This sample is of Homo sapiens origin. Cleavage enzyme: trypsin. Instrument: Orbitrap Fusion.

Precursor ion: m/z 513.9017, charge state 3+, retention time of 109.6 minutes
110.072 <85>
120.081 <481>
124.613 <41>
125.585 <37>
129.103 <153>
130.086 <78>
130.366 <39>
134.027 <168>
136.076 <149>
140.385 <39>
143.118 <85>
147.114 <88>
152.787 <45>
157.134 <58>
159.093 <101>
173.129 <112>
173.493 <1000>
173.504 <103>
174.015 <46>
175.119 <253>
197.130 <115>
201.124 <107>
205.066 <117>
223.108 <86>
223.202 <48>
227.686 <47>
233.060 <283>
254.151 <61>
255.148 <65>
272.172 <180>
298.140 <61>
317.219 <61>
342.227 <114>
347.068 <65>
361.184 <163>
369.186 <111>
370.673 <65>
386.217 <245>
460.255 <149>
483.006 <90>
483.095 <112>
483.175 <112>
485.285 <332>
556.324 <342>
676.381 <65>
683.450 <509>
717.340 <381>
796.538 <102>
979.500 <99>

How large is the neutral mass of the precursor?
Take the m/z, subtract 1.00728, multiply what remains by 3, and you get 1538.683 Da.

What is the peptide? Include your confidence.
VTWDSSFC(+58.01)AVNPR [confident]

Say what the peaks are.
175.119: y1, 272.172: y2, 386.217: y3, 485.285: y4, 556.324: y5, 717.340: y6, 201.124: b2, 255.148: y2-NH3, 173.129: a2, 120.081: Imm-F, 159.093: Imm-W